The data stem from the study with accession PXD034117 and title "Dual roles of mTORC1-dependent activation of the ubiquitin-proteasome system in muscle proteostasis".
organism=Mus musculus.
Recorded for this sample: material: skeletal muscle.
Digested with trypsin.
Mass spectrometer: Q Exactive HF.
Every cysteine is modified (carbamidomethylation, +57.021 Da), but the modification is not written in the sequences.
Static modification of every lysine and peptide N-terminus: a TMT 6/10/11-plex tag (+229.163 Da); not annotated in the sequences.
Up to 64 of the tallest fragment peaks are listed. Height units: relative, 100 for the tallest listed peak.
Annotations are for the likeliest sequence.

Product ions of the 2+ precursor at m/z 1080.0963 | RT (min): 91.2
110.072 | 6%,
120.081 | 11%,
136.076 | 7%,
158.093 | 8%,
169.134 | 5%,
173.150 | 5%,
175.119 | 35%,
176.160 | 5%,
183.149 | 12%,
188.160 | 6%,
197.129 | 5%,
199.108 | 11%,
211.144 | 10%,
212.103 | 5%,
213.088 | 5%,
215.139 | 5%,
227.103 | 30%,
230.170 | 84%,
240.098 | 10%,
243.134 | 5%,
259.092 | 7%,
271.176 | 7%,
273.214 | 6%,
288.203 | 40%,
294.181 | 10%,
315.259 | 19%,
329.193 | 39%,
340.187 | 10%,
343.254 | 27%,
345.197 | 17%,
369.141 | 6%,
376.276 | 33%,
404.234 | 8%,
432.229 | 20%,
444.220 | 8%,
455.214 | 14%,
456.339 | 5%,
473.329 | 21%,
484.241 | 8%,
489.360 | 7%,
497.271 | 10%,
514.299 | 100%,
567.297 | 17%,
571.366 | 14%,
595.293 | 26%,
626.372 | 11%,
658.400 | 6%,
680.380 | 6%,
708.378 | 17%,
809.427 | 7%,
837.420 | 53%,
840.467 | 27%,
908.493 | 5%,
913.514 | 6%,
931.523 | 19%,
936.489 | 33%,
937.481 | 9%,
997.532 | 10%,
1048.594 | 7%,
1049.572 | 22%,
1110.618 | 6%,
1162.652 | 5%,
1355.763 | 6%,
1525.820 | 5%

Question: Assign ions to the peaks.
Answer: 175.119 is y1; 288.203 is y2; 514.299 is y4; 997.532 is y9; 1110.618 is y10; 345.197 is b1; 432.229 is b2; 595.293 is b3; 708.378 is b4; 837.420 is b5; 936.489 is b6; 1049.572 is b7; 1162.652 is b8; 158.093 is y1-NH3; 271.176 is y2-NH3; 497.271 is y4-NH3; 404.234 is a2; 567.297 is a3; 680.380 is a4; 809.427 is a5; 908.493 is a6; 183.149 is internal-LP-CO; 199.108 is internal-PE-CO; 211.144 is internal-LP; 213.088 is internal-DP; 215.139 is internal-IE-CO; 227.103 is internal-PE; 243.134 is internal-IE; 340.187 is internal-PEL; 455.214 is internal-DPEL; 484.241 is internal-PLGTD; 136.076 is imm(Y); 230.170 is tag ion

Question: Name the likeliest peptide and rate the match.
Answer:
1) DSYIEVLLPLGTDPELR - 99%

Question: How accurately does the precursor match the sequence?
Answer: A theoretical m/z of 1080.0935 puts the error at +2.6 ppm.